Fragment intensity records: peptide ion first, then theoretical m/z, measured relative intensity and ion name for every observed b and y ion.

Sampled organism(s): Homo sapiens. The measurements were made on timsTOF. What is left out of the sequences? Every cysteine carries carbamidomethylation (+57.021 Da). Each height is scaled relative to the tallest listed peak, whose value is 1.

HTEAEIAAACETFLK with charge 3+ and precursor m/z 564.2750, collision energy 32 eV
    260.197 : 0.97 "y2"
    341.164 : 0.60 "b6++"
    368.156 : 0.45 "b3"
    412.201 : 0.71 "b8++"
    439.194 : 0.58 "b4"
    508.313 : 0.43 "y4"
    568.236 : 0.47 "b5"
    637.356 : 0.65 "y5"
    642.780 : 0.18 "b12++"
    681.320 : 0.59 "b6"
    752.357 : 1.00 "b7"
    797.386 : 0.70 "y6"
    823.394 : 0.25 "b8"
    868.423 : 0.55 "y7"
    894.432 : 0.44 "b9"
    939.460 : 0.46 "y8"
    1183.505 : 0.41 "b11"

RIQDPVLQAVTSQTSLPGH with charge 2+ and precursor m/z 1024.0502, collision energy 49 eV
    310.151 : 1.00 "y3"
    423.235 : 0.89 "y4"
    513.278 : 0.45 "b4"
    709.399 : 0.73 "b6"
    739.373 : 0.44 "y7"
    822.483 : 0.41 "b7"
    927.453 : 0.22 "y9"
    1026.521 : 0.98 "y10"
    1221.695 : 0.38 "b11"

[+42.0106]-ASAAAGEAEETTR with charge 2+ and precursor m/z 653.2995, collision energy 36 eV
    272.124 : 0.68 "b3"
    343.161 : 0.20 "b4"
    377.214 : 1.00 "y3"
    635.299 : 0.57 "y5"
    706.337 : 0.45 "y6"
    835.379 : 0.40 "y7"
    892.401 : 0.45 "y8"
    963.438 : 0.66 "y9"
    1034.475 : 0.32 "y10"

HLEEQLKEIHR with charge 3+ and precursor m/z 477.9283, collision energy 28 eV
    312.178 : 0.38 "y2"
    380.193 : 0.46 "b3"
    398.245 : 0.42 "y6++"
    425.262 : 0.42 "y3"
    504.261 : 0.41 "b8++"
    509.235 : 0.23 "b4"
    526.796 : 0.38 "y8++"
    554.305 : 0.69 "y4"
    591.317 : 0.63 "y9++"
    629.333 : 0.26 "b10++"
    637.294 : 1.00 "b5"
    647.859 : 0.80 "y10++"
    682.399 : 0.56 "y5"
    750.378 : 0.30 "b6"
    795.484 : 0.23 "y6"
    878.473 : 0.19 "b7"
    923.542 : 0.21 "y7"
    1052.585 : 0.16 "y8"

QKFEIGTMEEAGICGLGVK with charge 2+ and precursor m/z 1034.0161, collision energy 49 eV
    404.229 : 0.61 "b3"
    533.272 : 0.67 "b4"
    633.339 : 0.57 "y6"
    646.356 : 0.58 "b5"
    703.377 : 0.72 "b6"
    803.444 : 1.00 "y8"
    874.482 : 0.44 "y9"
    935.466 : 0.26 "b8"
    1421.676 : 0.12 "y14"

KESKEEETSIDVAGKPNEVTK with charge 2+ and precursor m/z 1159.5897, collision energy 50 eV
    473.272 : 0.71 "b4"
    687.367 : 1.00 "y6"
    731.357 : 0.72 "b6"
    943.521 : 0.89 "y9"
    1161.563 : 0.92 "b10"

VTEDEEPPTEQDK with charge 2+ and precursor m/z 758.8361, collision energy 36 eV
    390.198 : 0.30 "y3"
    445.193 : 0.35 "b4"
    519.241 : 0.29 "y4"
    574.235 : 0.29 "b5"
    620.289 : 0.28 "y5"
    703.278 : 1.00 "b6"
    717.341 : 0.04 "y6"
    814.394 : 1.00 "y7"
    943.437 : 0.27 "y8"
    1072.479 : 0.22 "y9"
    1187.506 : 0.37 "y10"
    1316.549 : 0.29 "y11"

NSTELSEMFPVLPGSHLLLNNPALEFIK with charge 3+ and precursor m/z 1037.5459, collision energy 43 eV
    407.265 : 1.00 "y3"
    432.173 : 0.44 "b4"
    545.257 : 0.71 "b5"
    632.289 : 0.37 "b6"
    649.392 : 0.19 "y5"
    761.331 : 0.43 "b7"
    892.372 : 0.46 "b8"
    1036.599 : 0.56 "y19++"
    1039.440 : 0.17 "b9"
    1110.133 : 0.39 "y20++"
    1175.653 : 0.73 "y21++"
    1283.691 : 0.15 "y23++"

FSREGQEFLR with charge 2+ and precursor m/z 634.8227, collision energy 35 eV
    520.251 : 1.00 "b4"
    564.314 : 0.58 "y4"
    577.273 : 0.88 "b5"
    692.373 : 0.52 "y5"
    749.394 : 0.98 "y6"
    878.437 : 0.94 "y7"

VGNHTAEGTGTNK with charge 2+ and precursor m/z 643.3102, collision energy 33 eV
    362.203 : 0.70 "y3"
    408.199 : 0.54 "b4"
    509.247 : 1.00 "b5"
    577.294 : 0.68 "y6"
    766.348 : 0.77 "b8"
    777.374 : 0.32 "y8"
    878.421 : 0.58 "y9"
    1139.508 : 0.52 "b12"

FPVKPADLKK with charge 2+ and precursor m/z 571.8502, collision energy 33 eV
    245.128 : 0.31 "b2"
    344.197 : 0.31 "b3"
    388.292 : 0.14 "y3"
    472.292 : 0.51 "b4"
    503.319 : 0.60 "y4"
    640.382 : 0.33 "b6"
    671.409 : 1.00 "y6"
    755.409 : 0.36 "b7"
    799.504 : 0.68 "y7"
    868.493 : 0.26 "b8"
    898.572 : 0.16 "y8"
    995.625 : 0.12 "y9"
    996.588 : 0.11 "b9"